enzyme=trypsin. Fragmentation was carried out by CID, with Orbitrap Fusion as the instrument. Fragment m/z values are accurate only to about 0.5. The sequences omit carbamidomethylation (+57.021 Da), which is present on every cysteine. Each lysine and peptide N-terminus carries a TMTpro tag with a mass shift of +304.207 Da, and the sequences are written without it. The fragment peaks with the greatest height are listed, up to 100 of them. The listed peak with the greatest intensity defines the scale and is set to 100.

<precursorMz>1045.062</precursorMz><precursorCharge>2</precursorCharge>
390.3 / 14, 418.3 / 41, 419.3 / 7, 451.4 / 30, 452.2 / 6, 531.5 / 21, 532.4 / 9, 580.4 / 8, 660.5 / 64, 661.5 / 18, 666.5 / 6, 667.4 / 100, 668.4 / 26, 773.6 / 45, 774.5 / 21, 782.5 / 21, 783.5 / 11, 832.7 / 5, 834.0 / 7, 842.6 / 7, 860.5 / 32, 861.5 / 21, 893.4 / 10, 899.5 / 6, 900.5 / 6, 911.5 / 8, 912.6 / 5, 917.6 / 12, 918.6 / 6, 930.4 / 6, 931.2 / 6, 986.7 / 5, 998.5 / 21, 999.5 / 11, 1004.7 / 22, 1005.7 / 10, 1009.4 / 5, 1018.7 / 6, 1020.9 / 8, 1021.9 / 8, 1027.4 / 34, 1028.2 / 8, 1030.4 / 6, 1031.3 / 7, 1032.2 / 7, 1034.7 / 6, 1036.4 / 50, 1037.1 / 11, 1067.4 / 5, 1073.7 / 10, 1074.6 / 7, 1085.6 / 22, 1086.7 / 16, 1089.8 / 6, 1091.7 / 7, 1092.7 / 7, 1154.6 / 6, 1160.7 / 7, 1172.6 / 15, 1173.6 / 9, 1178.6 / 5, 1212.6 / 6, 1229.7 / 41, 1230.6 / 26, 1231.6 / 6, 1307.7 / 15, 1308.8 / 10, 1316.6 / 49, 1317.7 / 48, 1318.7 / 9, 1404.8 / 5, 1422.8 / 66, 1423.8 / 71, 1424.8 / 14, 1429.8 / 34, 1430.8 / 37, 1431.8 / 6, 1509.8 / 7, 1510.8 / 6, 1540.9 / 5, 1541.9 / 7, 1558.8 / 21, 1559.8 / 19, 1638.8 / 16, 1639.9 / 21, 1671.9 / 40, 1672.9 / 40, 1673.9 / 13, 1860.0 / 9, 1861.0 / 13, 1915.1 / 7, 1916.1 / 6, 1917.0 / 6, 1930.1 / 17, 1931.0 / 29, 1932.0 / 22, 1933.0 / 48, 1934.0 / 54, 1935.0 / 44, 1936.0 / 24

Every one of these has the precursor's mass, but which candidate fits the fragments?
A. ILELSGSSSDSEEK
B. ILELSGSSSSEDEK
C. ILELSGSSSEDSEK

Which one? C, ILELSGSSSEDSEK. b and y ions matched: 22 for A, 22 for B and 26 for C.

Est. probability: 99%
Assignments:
y1 451.4
y2 580.4
y3 667.4
y4 782.5
y5 911.5
y6 998.5
y7 1085.6
y8 1172.6
y9 1229.7
y10 1316.6
y11 1429.8
y12 1558.8
y13 1671.9
b1 418.3
b2 531.5
b3 660.5
b4 773.6
b5 860.5
b6 917.6
b7 1004.7
b8 1091.7
b9 1178.6
b10 1307.7
b11 1422.8
b12 1509.8
b13 1638.8
y8-H2O 1154.6
y9-NH3 1212.6
y12-H2O 1540.9
y12-NH3 1541.9
b5-H2O 842.6
b6-H2O 899.5
b7-H2O 986.7
b8-H2O 1073.7
b9-H2O 1160.7
b11-H2O 1404.8
a1 390.3
a5 832.7
p-H2O²⁺ 1036.4
b1 isotope 419.3
y1 isotope 452.2
b2 isotope 532.4
b3 isotope 661.5
y3 isotope 668.4
b4 isotope 774.5
y4 isotope 783.5
b5 isotope 861.5
y5 isotope 912.6
b6 isotope 918.6
y6 isotope 999.5
b7 isotope 1005.7
b8-H2O isotope 1074.6
y7 isotope 1086.7
y8 isotope 1173.6
y9 isotope 1230.6
b10 isotope 1308.8
y10 isotope 1317.7
b11 isotope 1423.8
y11 isotope 1430.8
b12 isotope 1510.8
y12 isotope 1559.8
y13 isotope 1672.9